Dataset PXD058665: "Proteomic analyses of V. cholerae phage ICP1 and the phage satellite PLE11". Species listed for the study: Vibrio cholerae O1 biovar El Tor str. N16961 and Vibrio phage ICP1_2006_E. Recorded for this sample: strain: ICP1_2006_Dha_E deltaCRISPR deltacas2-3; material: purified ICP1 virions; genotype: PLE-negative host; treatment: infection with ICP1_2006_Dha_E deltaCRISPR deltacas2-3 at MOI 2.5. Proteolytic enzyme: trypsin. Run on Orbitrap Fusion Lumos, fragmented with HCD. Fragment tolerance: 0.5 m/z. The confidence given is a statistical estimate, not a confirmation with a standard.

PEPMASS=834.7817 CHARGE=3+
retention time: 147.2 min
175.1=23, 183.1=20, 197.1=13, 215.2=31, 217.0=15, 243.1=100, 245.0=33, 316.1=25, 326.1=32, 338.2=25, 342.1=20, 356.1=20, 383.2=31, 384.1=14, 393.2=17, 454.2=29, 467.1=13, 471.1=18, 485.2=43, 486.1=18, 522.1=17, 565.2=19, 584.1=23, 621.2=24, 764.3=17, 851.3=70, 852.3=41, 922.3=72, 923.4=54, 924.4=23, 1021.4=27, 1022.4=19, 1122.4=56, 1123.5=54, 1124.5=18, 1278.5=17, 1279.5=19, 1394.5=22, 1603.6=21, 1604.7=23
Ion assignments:
y1	175.1
y3	393.2
y3^2	197.1
y4	522.1
y5	621.2
y6	764.3
y6^2	383.2
y7	851.3
y8	922.3
y9	1021.4
y10	1122.4
y12	1278.5
b2	243.1
b3	356.1
b4	485.2
b5	584.1
b3-H2O	338.2
b4-H2O	467.1
a2	215.2
b4 iso1	486.1
y7 iso1	852.3
y8 iso1	923.4
y9 iso1	1022.4
Suggested sequence: EIIEVPFAPLDGVTVASE(+14.02)VEAFR (prob. 0.90)
Modifications: methylation on E18
Share of listed intensity explained: 66%
Bonds covered: 14 of 22
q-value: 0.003
Precursor neutral mass: 2501.323 Da
Stretches of unproven order: E1-I2, P6-D11, G12-V13, A21-F22